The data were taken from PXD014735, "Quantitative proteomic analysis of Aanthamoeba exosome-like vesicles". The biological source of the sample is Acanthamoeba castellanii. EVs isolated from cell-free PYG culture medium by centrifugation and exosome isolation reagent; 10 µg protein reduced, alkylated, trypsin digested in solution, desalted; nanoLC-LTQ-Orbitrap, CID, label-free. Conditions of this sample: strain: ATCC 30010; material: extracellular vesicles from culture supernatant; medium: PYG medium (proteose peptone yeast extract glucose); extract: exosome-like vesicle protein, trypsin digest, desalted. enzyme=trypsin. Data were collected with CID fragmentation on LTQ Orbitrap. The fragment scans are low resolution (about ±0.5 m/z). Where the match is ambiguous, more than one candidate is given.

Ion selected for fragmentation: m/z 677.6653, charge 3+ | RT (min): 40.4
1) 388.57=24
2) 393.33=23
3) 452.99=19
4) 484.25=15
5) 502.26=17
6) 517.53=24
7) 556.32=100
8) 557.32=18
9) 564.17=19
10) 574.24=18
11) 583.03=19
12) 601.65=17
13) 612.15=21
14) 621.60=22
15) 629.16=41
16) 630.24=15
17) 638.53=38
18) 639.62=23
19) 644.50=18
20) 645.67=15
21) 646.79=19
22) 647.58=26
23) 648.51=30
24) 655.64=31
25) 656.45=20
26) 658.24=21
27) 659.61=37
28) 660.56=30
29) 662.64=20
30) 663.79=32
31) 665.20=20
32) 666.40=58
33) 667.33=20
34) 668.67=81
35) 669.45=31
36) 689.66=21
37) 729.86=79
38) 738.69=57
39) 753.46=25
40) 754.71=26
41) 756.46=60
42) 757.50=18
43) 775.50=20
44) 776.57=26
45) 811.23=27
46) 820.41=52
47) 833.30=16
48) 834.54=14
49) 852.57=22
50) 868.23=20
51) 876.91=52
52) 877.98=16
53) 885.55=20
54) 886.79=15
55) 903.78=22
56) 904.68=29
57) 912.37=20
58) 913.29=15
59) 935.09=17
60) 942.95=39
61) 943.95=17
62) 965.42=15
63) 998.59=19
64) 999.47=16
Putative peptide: AHPSVALVEENQSIYMDK
How sure: 0.99
Formula: C88H139N23O30S | Calculated mass: 2029.9779 Da | Intensity explained: 31% | From protein: GON domain-containing protein (ACA1_093110, L8GKP7) | Location: 89-106 | Precursor neutral mass: 2029.974 Da | Residues the ladder does not order: A1-H2, P3-V8, N11-Q12, S13-I14, Y15-M16
What each peak is: y_4+ 556.32 | y_6+ 756.46 | b_14++ 738.69 | y_10++ 629.16 | b_17++ 942.95 | b_12++ 638.53 | b_9+ 904.68 | b_10++ 517.53 | b_8++ 388.57 | y_3+ or b_4+ 393.33 | b_16++ 885.55 | b_8+ 775.50 | y_16++ 912.37 | y_8+ 998.59 | b_9++ 452.99 | y_4+ isotope 557.32